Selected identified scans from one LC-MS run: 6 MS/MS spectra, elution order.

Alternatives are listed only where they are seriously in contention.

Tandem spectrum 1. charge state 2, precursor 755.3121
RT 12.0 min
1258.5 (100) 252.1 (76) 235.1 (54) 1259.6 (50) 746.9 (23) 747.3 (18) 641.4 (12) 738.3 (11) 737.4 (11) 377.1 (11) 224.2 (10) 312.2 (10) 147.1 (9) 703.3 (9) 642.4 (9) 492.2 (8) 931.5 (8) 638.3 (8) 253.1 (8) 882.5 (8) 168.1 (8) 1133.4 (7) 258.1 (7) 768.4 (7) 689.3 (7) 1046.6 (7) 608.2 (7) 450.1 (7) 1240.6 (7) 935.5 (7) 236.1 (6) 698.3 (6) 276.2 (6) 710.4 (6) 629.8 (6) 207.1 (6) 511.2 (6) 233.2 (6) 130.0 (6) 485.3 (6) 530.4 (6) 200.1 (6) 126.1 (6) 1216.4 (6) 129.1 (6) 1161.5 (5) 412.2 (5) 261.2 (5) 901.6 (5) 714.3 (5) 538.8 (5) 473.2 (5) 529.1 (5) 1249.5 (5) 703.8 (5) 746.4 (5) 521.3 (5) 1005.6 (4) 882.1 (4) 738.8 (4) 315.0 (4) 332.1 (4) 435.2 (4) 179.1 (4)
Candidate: NHPDDYFEDTEK
Assignment confidence: almost certain, 99%
Also possible: none found
Bond coverage: 10 of 11
Protein: DEAD/DEAH box helicase domain protein (Nmar_1320, A9A2H7)
Location: 454-465
Fragment matches: 147.1: y(1) +K, 276.2: y(2) +E, 377.1: y(3) +T, 492.2: y(4) +D, 768.4: y(6) +FE, 931.5: y(7) +Y, 1046.6: y(8) +D, 1161.5: y(9) +D, 1258.5: y(10) +P, 629.8: y(10)(2+), 698.3: y(11)(2+) +H, 252.1: b(2) +NH, 1133.4: b(9), 129.1: y(1)-18, 258.1: y(2)-18, 235.1: b(2)-17, 332.1: b(3)-17, 1216.4: b(10)-18, 224.2: a(2), 714.3: a(6), 746.4: prec-18(2+), 747.3: prec-17(2+), 1259.6: y(10) iso1

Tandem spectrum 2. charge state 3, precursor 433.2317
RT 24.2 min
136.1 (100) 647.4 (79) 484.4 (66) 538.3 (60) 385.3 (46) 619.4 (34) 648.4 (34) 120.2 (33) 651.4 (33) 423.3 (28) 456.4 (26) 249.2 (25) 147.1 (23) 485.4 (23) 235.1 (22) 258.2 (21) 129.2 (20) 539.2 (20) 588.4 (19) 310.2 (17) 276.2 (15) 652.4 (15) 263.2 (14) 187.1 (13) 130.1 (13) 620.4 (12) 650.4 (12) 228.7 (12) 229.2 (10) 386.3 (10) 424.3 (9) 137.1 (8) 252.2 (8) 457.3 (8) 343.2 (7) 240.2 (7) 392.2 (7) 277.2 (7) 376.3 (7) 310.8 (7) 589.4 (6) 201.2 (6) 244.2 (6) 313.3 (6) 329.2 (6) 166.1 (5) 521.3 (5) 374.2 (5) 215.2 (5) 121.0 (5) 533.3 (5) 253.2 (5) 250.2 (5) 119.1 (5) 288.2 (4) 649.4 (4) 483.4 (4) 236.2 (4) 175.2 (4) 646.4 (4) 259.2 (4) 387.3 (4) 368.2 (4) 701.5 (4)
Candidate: IRDVYIDFEK
Assignment confidence: almost certain, 99%
Also possible: none found
Bond coverage: 7 of 9
Protein: Probable deoxyhypusine synthase 2 (Nmar_0928, A9A2B3)
Location: 124-133
Fragment matches: 147.1: y(1) +K, 276.2: y(2) +E, 423.3: y(3) +F, 538.3: y(4) +D, 651.4: y(5) +I, 385.3: b(3) +IRD, 484.4: b(4) +V, 647.4: b(5) +Y, 129.2: y(1)-18, 258.2: y(2)-18, 521.3: y(4)-17, 252.2: b(2)-18, 368.2: b(3)-17, 456.4: a(4), 120.2: immonium F, 136.1: immonium Y, 386.3: b(3) iso1, 424.3: y(3) iso1, 485.4: b(4) iso1, 539.2: y(4) iso1, 648.4: b(5) iso1, 652.4: y(5) iso1

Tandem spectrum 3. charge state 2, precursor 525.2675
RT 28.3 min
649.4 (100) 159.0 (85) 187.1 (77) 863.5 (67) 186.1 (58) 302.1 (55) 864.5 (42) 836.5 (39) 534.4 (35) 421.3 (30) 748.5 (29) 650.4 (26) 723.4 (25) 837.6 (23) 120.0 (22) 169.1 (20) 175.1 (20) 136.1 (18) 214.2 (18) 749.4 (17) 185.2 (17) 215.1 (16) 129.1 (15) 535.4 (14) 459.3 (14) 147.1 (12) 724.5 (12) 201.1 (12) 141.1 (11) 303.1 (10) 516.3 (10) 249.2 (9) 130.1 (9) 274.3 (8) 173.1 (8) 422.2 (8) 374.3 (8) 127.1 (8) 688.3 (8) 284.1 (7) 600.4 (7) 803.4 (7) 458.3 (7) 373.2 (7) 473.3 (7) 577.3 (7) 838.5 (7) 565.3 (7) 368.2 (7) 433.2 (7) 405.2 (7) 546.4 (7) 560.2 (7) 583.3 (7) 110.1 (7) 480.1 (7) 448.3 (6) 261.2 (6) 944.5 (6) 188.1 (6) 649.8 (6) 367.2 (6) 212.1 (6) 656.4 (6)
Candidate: DADVDIFVR
Assignment confidence: almost certain, 99%
Also possible: none found
Bond coverage: 7 of 8
Protein: CCA-adding enzyme (cca, A9A3X8)
Location: 61-69
Fragment matches: 175.1: y(1) +R, 274.3: y(2) +V, 421.3: y(3) +F, 534.4: y(4) +I, 649.4: y(5) +D, 748.5: y(6) +V, 863.5: y(7) +D, 187.1: b(2) +DA, 302.1: b(3) +D, 169.1: b(2)-18, 284.1: b(3)-18, 159.0: a(2), 373.2: a(4), 120.0: immonium F, 422.2: y(3) iso1, 535.4: y(4) iso1, 749.4: y(6) iso1, 864.5: y(7) iso1

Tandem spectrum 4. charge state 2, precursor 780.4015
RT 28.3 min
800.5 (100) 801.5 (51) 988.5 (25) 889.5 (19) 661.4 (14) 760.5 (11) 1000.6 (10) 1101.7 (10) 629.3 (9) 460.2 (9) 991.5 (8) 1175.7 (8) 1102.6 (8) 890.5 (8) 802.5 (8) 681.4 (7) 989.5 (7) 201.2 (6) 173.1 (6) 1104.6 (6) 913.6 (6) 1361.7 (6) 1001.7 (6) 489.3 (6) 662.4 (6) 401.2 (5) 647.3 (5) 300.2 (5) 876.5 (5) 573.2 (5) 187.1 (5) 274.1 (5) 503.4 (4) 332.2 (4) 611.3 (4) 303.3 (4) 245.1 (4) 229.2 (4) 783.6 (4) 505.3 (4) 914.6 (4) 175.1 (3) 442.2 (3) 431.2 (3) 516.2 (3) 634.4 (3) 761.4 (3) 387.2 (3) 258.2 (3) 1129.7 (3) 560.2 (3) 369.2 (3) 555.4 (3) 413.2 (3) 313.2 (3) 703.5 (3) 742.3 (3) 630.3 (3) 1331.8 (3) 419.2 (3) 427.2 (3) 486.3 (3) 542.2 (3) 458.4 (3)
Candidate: LDSDESIPSLSQIR
Assignment confidence: almost certain, 99%
Also possible: none found
Bond coverage: 8 of 13
Protein: Nucleic acid binding OB-fold tRNA/helicase-type (Nmar_0089, A9A128)
Location: 354-367
Fragment matches: 175.1: y(1) +R, 503.4: y(4) +SQI, 703.5: y(6) +SL, 800.5: y(7) +P, 913.6: y(8) +I, 1000.6: y(9) +S, 1129.7: y(10) +E, 1331.8: y(12) +SD, 229.2: b(2) +LD, 431.2: b(4) +SD, 560.2: b(5) +E, 647.3: b(6) +S, 760.5: b(7) +I, 486.3: y(4)-17, 783.6: y(7)-17, 413.2: b(4)-18, 542.2: b(5)-18, 629.3: b(6)-18, 742.3: b(7)-18, 201.2: a(2), 630.3: b(6)-18 iso1, 761.4: b(7) iso1, 801.5: y(7) iso1, 914.6: y(8) iso1, 1001.7: y(9) iso1

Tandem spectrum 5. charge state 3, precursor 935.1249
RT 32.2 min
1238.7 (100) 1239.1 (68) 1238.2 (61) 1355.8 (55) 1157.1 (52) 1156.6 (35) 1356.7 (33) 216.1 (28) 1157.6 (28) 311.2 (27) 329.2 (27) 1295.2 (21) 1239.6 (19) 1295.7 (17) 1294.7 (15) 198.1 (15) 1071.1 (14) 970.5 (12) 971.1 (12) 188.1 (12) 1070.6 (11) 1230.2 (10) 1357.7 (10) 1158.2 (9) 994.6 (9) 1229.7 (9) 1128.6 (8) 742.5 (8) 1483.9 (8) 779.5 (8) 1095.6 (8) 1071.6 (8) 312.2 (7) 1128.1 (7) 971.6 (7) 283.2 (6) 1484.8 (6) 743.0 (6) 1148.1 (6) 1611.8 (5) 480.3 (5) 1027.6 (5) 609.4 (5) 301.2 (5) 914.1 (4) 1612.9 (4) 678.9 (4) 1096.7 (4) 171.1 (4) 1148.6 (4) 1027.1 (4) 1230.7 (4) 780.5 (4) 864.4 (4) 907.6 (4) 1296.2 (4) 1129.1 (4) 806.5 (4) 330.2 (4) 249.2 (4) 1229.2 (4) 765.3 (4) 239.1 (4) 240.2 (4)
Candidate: NTIYGDSINDVQKPYTSQGIESAFR
Assignment confidence: almost certain, 99%
Also possible: none found
Bond coverage: 16 of 24
Protein: H(+)-transporting two-sector ATPase (Nmar_1700, A9A2R9)
Location: 42-66
Fragment matches: 480.3: y(4), 609.4: y(5) +E, 779.5: y(7) +GI, 907.6: y(8) +Q, 994.6: y(9) +S, 1095.6: y(10) +T, 1355.8: y(12) +PY, 1483.9: y(13) +K, 742.5: y(13)(2+), 1611.8: y(14) +Q, 806.5: y(14)(2+), 970.5: y(17)(2+) +NDV, 1027.1: y(18)(2+) +I, 1070.6: y(19)(2+) +S, 1128.1: y(20)(2+) +D, 1156.6: y(21)(2+) +G, 1238.2: y(22)(2+) +Y, 1294.7: y(23)(2+) +I, 216.1: b(2) +NT, 329.2: b(3) +I, 864.4: b(8), 1229.2: y(22)-18(2+), 198.1: b(2)-18, 311.2: b(3)-18, 188.1: a(2), 301.2: a(3), 780.5: y(7) iso1, 1096.7: y(10) iso1, 1356.7: y(12) iso1, 1484.8: y(13) iso1, 1612.9: y(14) iso1

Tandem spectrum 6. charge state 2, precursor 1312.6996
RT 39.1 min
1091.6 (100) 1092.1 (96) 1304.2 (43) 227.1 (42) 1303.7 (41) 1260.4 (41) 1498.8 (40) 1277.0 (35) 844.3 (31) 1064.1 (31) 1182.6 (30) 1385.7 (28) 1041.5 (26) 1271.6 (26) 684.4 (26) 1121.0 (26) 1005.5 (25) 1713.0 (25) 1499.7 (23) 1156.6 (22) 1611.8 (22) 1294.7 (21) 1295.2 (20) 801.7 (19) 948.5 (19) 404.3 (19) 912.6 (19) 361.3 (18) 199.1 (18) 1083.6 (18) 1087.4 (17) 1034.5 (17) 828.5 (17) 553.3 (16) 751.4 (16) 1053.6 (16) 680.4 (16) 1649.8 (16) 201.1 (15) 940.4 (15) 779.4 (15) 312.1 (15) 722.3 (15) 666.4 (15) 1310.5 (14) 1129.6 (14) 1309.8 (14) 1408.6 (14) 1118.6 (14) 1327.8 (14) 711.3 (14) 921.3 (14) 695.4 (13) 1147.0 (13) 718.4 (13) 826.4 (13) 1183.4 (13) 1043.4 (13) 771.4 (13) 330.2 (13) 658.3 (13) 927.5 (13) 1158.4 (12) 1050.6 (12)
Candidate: ISIEPGTTITIINDDNVSHSILSGK
Assignment confidence: highly likely, 95%
Also possible: none found
Bond coverage: 12 of 24
Protein: Blue (type 1) copper domain-containing protein (Nmar_0004, A9A4Z5)
Location: 204-228
Fragment matches: 404.3: y(4), 828.5: y(8), 927.5: y(9) +V, 1041.5: y(10) +N, 1156.6: y(11) +D, 1271.6: y(12) +D, 1385.7: y(13) +N, 1498.8: y(14) +I, 1611.8: y(15) +I, 1713.0: y(16) +T, 1091.6: y(21)(2+), 201.1: b(2) +IS, 912.6: b(9), 680.4: b(7)-18, 771.4: a(8), 1303.7: prec-18(2+), 1499.7: y(14) iso1

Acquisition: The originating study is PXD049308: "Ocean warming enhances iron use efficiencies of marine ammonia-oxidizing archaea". Sample from Nitrosopumilus maritimus SCM1. Sample details: strain: SCM1; material: whole cells; medium: trace metal clean medium with 1 mM ammonia. The proteins underwent trypsin digestion. Spectra were acquired on Orbitrap Fusion. Fragment m/z values are accurate only to about 0.5.